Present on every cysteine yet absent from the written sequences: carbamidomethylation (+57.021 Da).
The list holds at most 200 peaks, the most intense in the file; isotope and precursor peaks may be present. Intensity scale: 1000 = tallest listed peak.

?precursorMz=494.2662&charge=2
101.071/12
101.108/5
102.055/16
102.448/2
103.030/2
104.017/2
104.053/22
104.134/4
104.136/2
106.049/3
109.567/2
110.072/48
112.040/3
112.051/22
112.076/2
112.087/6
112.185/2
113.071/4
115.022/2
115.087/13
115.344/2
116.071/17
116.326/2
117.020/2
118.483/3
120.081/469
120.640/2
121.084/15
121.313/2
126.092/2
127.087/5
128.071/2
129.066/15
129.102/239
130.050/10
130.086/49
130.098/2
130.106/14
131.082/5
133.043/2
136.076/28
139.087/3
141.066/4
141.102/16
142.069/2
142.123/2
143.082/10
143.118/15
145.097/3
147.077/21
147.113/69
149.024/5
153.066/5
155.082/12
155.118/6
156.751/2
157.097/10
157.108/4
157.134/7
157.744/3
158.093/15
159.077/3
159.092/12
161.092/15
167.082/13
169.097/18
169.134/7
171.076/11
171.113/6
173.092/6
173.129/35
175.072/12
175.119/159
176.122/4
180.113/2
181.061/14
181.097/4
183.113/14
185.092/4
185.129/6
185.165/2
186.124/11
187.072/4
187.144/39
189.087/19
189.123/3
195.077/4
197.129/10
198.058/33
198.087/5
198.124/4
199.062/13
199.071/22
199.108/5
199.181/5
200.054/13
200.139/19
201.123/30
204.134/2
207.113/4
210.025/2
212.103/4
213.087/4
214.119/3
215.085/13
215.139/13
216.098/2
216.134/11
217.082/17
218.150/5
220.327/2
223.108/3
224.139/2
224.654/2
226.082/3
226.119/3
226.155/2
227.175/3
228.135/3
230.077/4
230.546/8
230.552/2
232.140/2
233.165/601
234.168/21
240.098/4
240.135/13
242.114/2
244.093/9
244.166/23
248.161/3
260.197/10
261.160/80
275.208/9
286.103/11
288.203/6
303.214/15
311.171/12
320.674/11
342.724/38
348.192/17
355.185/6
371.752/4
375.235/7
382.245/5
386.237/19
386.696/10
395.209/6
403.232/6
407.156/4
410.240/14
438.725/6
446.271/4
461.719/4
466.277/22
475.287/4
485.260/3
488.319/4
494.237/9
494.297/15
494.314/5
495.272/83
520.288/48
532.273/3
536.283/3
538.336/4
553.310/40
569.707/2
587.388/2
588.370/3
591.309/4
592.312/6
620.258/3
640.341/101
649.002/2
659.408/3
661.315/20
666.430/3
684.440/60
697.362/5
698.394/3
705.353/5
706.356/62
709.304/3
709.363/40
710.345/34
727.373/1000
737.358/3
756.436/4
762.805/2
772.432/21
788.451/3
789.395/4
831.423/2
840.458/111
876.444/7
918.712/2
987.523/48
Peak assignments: 101.108 (Imm-K), 112.087 (Imm-R-NH3), 120.081 (Imm-F), 121.084 (Imm-F iso1), 136.076 (Imm-Y), 147.077 (int(SS-CO)), 157.108 (y1-H2O), 158.093 (y1-NH3), 173.129 (int(IS-CO)), 175.072 (int(SS)), 175.119 (y1), 176.122 (y1 iso1), 183.113 (int(IS-H2O)), 201.123 (int(IS)), 233.165 (a2), 234.168 (a2 iso1), 261.160 (b2), 303.214 (y2), 320.674 (y5^2), 348.192 (b3), 355.185 (y6-H2O^2), 466.277 (y3), 485.260 (precursor-H2O^2), 536.283 (y4-NH3), 553.310 (y4), 640.341 (y5), 709.363 (y6-H2O), 710.345 (y6-NH3), 727.373 (y6), 840.458 (y7), 987.523 (precursor)
Ranking:
  FISSSYKR	99%
Mods: none
Elemental formula: C45H70N12O13
Monoisotopic mass: 986.5185 Da
Share of listed intensity explained: 62%
Cleavages seen: 7 of 7
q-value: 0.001
Protein's organism: Mus musculus
Measured neutral mass: 986.518 Da
Order taken from the database: none

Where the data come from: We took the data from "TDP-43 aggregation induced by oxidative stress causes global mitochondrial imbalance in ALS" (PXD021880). Species sampled: Mus musculus. Proteins were cut into peptides with trypsin. Instrument | Q Exactive HF. The peak lists were processed by MaxQuant, which moves fragments of known charge to their 1+ m/z.